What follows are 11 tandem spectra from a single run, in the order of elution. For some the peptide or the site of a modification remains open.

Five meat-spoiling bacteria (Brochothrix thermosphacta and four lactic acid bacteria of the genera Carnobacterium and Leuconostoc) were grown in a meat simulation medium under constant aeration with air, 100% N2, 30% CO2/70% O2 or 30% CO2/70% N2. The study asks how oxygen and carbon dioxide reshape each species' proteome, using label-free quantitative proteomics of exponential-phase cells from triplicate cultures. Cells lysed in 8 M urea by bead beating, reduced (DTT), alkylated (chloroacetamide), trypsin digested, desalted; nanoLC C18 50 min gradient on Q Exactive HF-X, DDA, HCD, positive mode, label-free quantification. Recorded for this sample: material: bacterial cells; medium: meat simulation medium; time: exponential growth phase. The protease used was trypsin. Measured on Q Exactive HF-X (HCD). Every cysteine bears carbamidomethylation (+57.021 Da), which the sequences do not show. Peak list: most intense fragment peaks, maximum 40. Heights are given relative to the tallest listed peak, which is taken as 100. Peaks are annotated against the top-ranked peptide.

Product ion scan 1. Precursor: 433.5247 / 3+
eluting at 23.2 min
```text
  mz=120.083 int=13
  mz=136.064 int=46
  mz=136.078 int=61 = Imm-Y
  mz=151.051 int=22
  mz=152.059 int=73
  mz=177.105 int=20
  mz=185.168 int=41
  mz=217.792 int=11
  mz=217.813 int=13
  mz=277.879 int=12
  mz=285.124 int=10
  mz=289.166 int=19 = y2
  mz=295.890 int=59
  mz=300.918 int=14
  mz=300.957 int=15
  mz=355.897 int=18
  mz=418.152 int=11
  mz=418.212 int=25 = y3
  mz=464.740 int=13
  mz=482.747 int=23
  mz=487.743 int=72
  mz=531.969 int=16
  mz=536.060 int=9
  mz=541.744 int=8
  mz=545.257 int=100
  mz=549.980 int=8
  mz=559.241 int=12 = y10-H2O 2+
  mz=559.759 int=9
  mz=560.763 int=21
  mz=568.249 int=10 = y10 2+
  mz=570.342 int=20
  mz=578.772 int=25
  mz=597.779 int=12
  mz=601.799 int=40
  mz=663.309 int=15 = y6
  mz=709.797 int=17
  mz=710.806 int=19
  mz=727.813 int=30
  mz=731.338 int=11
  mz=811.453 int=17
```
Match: YGDHYGTSENR - tentative, 50%; else another sequence or form - tentative, 50%

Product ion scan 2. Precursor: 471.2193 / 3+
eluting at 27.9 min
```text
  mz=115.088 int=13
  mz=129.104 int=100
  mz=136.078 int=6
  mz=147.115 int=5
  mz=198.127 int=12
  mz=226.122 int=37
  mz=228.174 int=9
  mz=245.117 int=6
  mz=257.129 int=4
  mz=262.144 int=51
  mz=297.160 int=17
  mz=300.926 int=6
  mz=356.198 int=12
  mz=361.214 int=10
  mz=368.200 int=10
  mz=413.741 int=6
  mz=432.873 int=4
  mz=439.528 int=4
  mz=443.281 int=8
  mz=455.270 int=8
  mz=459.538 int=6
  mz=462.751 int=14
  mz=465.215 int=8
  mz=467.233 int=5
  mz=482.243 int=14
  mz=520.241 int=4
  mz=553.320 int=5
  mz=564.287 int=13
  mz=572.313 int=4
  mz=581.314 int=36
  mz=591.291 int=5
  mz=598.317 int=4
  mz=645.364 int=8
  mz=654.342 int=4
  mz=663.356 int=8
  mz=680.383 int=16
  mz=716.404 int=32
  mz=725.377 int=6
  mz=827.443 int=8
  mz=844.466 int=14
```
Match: unidentified

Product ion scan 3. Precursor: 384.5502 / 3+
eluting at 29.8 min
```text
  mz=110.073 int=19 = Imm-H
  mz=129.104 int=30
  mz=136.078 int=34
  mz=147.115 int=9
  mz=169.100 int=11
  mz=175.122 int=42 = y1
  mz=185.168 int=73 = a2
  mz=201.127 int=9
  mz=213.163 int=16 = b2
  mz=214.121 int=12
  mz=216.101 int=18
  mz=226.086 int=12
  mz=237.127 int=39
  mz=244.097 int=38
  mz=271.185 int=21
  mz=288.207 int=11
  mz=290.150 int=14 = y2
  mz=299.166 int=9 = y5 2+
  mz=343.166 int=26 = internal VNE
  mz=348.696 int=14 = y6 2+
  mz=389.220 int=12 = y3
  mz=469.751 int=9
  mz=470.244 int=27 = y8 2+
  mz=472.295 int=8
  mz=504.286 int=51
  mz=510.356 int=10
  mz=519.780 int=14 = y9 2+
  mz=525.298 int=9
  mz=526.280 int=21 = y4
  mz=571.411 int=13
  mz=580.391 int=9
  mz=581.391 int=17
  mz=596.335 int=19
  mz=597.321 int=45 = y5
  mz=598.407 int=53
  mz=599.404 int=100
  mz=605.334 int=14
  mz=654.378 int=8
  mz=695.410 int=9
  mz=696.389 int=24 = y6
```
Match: IVNEVAHVN(+0.98)R - confident, 99%
Precursor error: +16.7 ppm; Bonds covered: 8 of 9; Source protein: GMP synthase [glutamine-hydrolyzing] (guaA, A0A1D2LS55); Position in protein: 486-495

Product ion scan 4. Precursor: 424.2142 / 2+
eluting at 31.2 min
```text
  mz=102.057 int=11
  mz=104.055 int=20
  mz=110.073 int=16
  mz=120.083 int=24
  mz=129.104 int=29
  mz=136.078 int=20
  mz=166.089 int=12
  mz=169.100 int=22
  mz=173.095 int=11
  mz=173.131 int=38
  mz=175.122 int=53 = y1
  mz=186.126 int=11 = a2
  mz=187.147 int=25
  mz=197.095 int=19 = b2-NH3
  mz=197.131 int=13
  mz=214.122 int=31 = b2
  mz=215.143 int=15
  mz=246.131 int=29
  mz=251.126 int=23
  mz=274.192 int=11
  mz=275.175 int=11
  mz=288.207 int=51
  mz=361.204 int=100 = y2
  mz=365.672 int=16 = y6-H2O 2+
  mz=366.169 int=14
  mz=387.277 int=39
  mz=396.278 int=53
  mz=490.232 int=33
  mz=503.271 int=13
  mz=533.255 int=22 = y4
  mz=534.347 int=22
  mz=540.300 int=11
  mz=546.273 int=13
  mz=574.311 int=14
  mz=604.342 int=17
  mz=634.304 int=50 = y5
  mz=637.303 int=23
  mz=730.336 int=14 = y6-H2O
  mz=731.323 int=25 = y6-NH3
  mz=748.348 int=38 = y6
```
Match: VNTGDWR - confident, 99%
Precursor error: +18.2 ppm; Bonds covered: 5 of 6; Source protein: Methionine aminopeptidase (mapA, A0A2X0QEF2); Position in protein: 207-213; Termini: one end was not made by the enzyme

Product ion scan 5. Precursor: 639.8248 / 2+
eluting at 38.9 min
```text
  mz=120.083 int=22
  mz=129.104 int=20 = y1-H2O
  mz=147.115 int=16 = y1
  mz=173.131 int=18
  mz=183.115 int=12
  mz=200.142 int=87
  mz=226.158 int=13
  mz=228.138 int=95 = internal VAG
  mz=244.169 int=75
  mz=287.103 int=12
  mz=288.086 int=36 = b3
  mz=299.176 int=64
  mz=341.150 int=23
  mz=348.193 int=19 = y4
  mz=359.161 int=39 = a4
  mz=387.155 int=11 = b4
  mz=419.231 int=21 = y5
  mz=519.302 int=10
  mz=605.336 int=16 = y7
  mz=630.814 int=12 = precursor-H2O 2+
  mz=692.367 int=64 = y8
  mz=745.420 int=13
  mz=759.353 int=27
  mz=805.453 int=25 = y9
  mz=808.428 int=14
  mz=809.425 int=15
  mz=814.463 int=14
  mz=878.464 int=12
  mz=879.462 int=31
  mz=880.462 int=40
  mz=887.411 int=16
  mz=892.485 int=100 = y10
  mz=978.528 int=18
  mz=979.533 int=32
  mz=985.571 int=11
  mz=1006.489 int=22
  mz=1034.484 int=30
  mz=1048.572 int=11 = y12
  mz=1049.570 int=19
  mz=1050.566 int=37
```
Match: DN(+0.98)GVSISSVAGSGK - confident, 98%
Precursor error: +19.6 ppm; Bonds covered: 9 of 13

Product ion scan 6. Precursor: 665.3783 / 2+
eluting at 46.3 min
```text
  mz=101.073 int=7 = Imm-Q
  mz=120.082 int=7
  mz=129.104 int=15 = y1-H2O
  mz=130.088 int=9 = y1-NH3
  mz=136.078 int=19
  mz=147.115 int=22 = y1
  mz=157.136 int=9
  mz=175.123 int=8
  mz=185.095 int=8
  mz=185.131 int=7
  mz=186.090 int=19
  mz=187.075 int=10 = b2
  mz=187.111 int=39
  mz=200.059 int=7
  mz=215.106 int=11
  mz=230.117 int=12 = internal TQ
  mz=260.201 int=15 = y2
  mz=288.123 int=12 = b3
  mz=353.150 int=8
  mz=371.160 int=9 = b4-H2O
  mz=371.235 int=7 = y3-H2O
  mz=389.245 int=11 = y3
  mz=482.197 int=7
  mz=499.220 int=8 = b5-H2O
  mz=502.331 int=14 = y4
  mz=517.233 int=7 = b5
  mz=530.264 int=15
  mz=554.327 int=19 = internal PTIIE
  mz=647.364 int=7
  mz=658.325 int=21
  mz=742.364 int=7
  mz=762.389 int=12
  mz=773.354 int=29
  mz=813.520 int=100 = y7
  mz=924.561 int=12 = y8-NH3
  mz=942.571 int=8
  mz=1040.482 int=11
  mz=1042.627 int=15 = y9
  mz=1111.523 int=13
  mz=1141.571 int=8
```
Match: AN(+0.98)TTQPTIIEIK - fairly confident, 95%
Precursor error: +17.5 ppm; Bonds covered: 7 of 11; Source protein: Transketolase (tkt, A0A1D2K664); Position in protein: 235-246

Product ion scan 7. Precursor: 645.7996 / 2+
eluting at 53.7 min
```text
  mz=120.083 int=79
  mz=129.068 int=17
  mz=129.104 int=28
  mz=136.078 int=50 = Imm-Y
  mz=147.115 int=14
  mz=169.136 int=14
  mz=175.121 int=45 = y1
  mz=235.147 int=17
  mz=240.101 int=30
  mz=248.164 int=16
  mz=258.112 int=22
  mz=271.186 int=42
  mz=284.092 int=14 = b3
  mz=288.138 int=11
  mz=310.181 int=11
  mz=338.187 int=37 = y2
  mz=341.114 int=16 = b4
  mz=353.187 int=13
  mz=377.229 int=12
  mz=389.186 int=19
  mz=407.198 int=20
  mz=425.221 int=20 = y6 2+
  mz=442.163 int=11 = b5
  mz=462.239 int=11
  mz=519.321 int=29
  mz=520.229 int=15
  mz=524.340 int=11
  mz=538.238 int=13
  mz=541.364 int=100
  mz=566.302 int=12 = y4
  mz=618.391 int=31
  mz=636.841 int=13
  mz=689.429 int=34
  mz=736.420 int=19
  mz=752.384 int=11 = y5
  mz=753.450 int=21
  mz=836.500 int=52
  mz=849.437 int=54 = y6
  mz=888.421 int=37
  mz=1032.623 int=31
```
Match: EN(-17.03)GGTPWLDYR - leaning, 70%; else another sequence or form - doubtful, 30%

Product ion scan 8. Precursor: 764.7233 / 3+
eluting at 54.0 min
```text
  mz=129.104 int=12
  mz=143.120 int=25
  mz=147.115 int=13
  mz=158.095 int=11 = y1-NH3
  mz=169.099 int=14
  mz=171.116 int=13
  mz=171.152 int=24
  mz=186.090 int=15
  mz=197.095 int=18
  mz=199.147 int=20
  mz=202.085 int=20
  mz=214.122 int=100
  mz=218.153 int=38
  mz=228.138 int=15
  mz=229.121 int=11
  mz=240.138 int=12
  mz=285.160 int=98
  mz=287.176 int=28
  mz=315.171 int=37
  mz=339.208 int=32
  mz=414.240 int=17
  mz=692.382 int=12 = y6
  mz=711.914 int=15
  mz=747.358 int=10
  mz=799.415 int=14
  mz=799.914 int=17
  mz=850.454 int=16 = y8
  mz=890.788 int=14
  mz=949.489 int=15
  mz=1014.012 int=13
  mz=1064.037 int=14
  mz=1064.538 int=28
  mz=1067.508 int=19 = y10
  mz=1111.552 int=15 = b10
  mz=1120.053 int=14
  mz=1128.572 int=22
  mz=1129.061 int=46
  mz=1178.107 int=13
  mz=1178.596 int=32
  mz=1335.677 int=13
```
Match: HTQSQSTLLDLGCGTGEFALR at M+1 - tentative, 55%; else another sequence or form - tentative, 45%

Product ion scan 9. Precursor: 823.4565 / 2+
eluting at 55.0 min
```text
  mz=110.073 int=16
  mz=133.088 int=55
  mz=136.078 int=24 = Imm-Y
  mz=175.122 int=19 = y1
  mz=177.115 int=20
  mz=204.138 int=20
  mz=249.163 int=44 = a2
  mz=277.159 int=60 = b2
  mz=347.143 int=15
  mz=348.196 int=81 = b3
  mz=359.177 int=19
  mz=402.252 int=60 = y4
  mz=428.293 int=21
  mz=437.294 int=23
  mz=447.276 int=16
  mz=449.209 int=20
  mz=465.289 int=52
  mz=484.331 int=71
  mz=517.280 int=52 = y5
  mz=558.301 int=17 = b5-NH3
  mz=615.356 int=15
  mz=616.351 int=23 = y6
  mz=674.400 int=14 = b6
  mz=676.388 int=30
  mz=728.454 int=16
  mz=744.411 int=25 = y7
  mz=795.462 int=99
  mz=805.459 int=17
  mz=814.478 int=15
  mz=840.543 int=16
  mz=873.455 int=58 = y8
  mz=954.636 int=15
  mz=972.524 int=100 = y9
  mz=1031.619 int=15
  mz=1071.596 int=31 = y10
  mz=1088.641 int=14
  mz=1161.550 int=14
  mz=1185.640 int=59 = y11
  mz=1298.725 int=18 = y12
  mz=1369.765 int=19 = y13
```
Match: LYALNVVEQVN(+0.98)GGLR - confident, 99%
Precursor error: +9.1 ppm; Bonds covered: 11 of 14; Source protein: DNA topoisomerase 3 (topB, A0A2X0QJF9); Position in protein: 515-529

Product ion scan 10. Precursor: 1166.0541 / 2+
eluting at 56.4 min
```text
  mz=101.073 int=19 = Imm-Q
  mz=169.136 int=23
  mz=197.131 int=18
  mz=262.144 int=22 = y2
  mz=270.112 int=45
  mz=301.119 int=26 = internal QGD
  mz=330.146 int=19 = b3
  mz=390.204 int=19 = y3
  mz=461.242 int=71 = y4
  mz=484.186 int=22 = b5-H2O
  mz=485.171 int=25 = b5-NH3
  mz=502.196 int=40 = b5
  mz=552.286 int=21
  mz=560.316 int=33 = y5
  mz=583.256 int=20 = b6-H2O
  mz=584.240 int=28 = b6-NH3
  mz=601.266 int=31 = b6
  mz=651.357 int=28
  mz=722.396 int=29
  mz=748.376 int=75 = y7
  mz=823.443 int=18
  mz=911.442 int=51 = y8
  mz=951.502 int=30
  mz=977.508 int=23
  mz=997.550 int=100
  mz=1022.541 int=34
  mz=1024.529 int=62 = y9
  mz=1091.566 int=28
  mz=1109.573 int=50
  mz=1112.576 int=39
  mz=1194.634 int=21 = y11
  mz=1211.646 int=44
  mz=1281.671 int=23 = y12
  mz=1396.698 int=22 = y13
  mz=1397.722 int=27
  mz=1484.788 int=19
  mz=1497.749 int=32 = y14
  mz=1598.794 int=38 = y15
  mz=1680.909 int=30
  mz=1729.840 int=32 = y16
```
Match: SNQGDVMTTDSGILYGMVAQDK at M+1 - confident, 99%
Bonds covered: 15 of 21

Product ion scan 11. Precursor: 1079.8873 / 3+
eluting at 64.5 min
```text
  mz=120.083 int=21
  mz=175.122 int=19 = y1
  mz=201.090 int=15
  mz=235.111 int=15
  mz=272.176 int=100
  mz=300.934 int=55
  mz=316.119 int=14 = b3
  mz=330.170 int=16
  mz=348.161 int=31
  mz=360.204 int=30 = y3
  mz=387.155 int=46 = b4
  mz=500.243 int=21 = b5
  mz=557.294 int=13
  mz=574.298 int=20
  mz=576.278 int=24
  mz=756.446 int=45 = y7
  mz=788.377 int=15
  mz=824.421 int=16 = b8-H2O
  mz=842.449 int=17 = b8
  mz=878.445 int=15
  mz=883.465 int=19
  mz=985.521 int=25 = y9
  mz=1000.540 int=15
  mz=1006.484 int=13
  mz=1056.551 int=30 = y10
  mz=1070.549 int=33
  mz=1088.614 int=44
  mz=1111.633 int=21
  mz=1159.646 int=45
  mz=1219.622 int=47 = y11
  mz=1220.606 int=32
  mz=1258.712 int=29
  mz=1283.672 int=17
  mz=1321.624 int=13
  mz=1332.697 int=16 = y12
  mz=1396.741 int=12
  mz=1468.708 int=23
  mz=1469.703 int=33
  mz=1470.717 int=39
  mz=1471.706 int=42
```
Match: DAEAIQTIYNDAVLNTTAIYANDPVTVANR at M+1 - doubtful, 35%; else DAEAIQTIYNDAVLN(+0.98)TTAIYANDPVTVANR - doubtful, 25%; else DAEAIQTIYN(+0.98)DAVLNTTAIYANDPVTVANR - doubtful, 25%
A deamidated peptide is hard to tell from a heavier isotope of the unmodified one.
Source protein: N-acetyltransferase (BTBSAS_220023, A0A1D2L9X4); Position in protein: 9-38